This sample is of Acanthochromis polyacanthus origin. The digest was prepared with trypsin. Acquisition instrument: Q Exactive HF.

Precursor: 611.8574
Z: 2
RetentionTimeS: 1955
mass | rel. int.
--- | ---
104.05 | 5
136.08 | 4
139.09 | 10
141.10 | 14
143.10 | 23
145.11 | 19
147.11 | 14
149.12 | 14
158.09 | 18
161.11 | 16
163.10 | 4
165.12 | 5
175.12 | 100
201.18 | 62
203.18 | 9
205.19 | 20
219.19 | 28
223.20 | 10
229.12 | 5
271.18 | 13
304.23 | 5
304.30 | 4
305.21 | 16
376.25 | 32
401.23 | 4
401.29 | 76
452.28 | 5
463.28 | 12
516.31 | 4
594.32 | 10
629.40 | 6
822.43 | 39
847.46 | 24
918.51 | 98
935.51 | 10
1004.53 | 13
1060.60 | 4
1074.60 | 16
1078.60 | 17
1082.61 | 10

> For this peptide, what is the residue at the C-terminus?
R, that is, arginine.

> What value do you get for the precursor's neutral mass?
Subtract 1.00728 from the m/z and multiply the result by 2: 1221.700 Da.

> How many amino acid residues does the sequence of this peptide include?
It contains 8 residues.

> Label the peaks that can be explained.
- 104.05: imm(M)
- 158.09: y1-NH3
- 175.12: y1
- 229.12: internal LD
- 271.18: y2-NH3
- 305.21: whole tag
- 376.25: b1
- 401.29: y3
- 463.28: b2
- 516.31: y4
- 594.32: b3
- 629.40: y5
- 822.43: b5
- 847.46: y7
- 935.51: b6

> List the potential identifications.
* (itraq8)-ASMLDLLR, 0.99

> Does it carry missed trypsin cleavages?
Zero.

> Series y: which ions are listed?
y1, y3, y4, y5 and y7.

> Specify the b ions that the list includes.
b1, b2, b3, b5 and b6.